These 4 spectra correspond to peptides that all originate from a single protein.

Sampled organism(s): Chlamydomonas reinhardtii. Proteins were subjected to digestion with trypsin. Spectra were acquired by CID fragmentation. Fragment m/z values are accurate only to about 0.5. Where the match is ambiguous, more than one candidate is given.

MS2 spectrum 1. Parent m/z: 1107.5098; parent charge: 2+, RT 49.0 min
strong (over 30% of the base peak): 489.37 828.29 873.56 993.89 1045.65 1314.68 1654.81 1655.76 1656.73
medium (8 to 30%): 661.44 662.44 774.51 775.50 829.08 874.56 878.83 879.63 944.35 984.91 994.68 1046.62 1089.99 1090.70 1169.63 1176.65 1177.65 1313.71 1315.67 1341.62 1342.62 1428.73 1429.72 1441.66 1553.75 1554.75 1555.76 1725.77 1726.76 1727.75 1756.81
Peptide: VEVMTPEDHMGDVIGDLNSR (99%)
Labelled peaks: y4 = 489.37 | y6 = 661.44 | y6 M+1 = 662.44 | y7 = 774.51 | y7 M+1 = 775.50 | y15++ = 828.29 | y8 = 873.56 | y8 M+1 = 874.56 | y18++ = 993.89 | y10 = 1045.65 | y10 M+1 = 1046.62 | b10 = 1169.63 | y11 = 1176.65 | y12 = 1313.71 | b12 = 1341.62 | y13 = 1428.73 | b14 = 1553.75 | y15 = 1654.81 | b16 = 1725.77

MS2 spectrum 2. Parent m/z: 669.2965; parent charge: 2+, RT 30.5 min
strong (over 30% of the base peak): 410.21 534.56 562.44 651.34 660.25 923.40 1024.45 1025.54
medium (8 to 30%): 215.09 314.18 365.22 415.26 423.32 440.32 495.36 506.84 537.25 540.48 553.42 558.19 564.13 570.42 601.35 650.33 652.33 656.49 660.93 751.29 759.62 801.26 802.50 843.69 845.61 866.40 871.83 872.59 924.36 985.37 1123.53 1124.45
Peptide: DVVTGDTLC(+57.02)DDK (99%)
Labelled peaks: b2 = 215.09 | b3 = 314.18 | b4 = 415.26 | y4 = 537.25 | y10-H2O++ = 553.42 | y10++ = 562.44 | y5 = 650.33 | prec-H2O++ = 660.25 | y6 = 751.29 | y7 = 866.40 | y8 = 923.40 | y8 M+1 = 924.36 | y9 = 1024.45 | y9 M+1 = 1025.54 | y10 = 1123.53 | y10 M+1 = 1124.45

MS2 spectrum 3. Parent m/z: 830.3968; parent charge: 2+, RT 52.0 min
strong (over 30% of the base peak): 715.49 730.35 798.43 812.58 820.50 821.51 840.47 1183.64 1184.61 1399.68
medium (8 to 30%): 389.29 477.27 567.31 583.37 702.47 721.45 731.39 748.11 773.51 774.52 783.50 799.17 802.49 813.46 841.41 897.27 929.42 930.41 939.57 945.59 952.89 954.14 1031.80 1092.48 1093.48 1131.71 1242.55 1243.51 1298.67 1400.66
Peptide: IM(+15.99)TDPFVGSLTFC(+57.02)R (99%)
Labelled peaks: b4 = 477.27 | y4 = 583.37 | b6 = 721.45 | y6 = 783.50 | b7-H2O = 802.49 | b7 = 820.50 | y7 = 840.47 | y7 M+1 = 841.41 | y8 = 939.57 | y10 = 1183.64 | y10 M+1 = 1184.61 | y11 = 1298.67 | y12 = 1399.68 | y12 M+1 = 1400.66

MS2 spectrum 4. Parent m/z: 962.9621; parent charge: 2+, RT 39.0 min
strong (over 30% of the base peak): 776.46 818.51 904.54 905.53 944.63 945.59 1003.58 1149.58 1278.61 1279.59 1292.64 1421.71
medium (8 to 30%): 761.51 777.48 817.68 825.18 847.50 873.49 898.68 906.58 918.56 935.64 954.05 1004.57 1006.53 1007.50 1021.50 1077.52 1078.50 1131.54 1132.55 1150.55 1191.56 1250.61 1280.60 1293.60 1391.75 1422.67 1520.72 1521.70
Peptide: EFKVEC(+57.02)EVGAPQVNYR (99%)
Labelled peaks: y6 = 776.46 | y6 M+1 = 777.48 | y14++ = 825.18 | y7 = 847.50 | y15++ = 898.68 | y8 = 904.54 | y8 M+1 = 905.53 | prec-H2O++ = 954.05 | y9 = 1003.58 | y9 M+1 = 1004.57 | b8 = 1021.50 | b9 = 1078.50 | b10-H2O = 1131.54 | y10 or b10-NH3 = 1132.55 | b10 = 1149.58 | b10 M+1 = 1150.55 | y11 = 1292.64 | y11 M+1 = 1293.60 | y12 = 1421.71 | y12 M+1 = 1422.67 | y13 = 1520.72 | y13 M+1 = 1521.70

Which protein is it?
Elongation factor G, chloroplastic (CHLRE_02g076250v5, A0A2K3E076).

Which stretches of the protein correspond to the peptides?
IMTDPFVGSLTFCR (395-408), DVVTGDTLCDDK (461-472), EFKVECEVGAPQVNYR (547-562), VEVMTPEDHMGDVIGDLNSR (686-705).

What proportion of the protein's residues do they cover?
They account for 62 of the protein's 776 residues (8%).